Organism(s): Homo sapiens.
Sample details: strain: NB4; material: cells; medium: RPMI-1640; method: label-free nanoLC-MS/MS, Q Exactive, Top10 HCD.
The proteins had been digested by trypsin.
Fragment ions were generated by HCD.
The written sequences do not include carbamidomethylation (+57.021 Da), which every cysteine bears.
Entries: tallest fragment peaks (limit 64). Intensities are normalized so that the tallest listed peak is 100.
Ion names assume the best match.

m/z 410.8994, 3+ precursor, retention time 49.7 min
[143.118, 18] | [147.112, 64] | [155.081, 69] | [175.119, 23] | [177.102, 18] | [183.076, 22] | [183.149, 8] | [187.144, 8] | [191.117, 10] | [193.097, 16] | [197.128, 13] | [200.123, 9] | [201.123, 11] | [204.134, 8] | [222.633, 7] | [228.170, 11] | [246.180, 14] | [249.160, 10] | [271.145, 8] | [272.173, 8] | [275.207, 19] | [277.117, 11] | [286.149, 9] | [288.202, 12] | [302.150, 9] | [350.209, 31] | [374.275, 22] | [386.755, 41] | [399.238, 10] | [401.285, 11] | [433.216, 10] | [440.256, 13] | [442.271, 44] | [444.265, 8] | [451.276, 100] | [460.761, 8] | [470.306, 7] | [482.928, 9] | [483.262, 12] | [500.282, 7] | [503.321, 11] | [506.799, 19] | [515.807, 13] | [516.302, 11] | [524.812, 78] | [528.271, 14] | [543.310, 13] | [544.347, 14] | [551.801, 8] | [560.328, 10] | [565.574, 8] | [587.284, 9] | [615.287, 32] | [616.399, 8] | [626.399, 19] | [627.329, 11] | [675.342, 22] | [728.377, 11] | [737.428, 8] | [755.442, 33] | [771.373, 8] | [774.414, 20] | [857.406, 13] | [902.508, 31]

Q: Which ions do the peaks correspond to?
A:
mz,ion
147.112,y1 +K
275.207,y2 +K
374.275,y3 +V
503.321,y4 +E
616.399,y5 +L
386.755,y6^2+ +R
451.276,y7^2+ +E
524.812,y8^2+ +F
350.209,y8^3+
560.328,y9^2+ +A
183.076,b2 +(-17.03)-QA
615.287,b5 +FER
728.377,b6 +L
857.406,b7 +E
442.271,y7-H2O^2+
515.807,y8-H2O^2+
516.302,y8-NH3^2+
155.081,a2
302.150,a3
228.170,int. VK
277.117,int. FE
286.149,int. ER
433.216,int. FER

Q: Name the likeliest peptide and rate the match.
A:
1. (-17.03)-QAFERLEVKK 0.99